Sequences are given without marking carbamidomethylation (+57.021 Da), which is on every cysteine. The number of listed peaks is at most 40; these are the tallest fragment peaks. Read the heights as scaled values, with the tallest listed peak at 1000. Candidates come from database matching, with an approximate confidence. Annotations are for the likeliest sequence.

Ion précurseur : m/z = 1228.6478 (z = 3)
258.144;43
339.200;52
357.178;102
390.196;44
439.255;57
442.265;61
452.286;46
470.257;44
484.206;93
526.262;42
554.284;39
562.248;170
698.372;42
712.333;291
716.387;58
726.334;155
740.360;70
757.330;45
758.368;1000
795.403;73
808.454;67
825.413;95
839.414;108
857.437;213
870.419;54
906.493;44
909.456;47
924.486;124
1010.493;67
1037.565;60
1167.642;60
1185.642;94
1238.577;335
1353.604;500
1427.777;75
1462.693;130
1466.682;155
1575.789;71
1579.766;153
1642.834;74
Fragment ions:
258.14: y2-NH3
339.20: int GIPA
357.18: b4
390.20: y3
442.27: a5
452.29: int PAGLL
470.26: b5
562.25: y5
740.36: y7-H2O
758.37: y7
808.45: b9
839.41: y8-H2O
857.44: y8
1167.64: b12-H2O
1185.64: b12
1462.69: y13
1575.79: y14
Putative peptide: AVEGIPAGLLTYPPLM[Oxidation]AADIVLYNTNIVPVGDDQK
Estimated confidence: 90%
Mods: oxidation on M16
Elemental formula: C167H267N39O52S
Backbone bonds with an ion: 10 of 34
Source protein: Tryptophan--tRNA ligase (trpS, P67592)
Taxon: Staphylococcus aureus
Measured neutral mass: 3682.922 Da
Stretches of unproven order: A1-G4, P6-L9, L10-Y12, P13-V21, Y23-I27, P29-V30, G31-D32, D33-K35

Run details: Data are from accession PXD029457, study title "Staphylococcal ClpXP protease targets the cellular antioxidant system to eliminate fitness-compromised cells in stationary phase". The sample was sourced from Staphylococcus aureus. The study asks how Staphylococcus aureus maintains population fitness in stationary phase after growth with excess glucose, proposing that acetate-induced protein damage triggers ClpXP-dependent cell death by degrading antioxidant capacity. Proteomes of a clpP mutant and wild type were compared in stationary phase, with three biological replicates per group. Digested with trypsin. Acquisition was done on Orbitrap Fusion Lumos.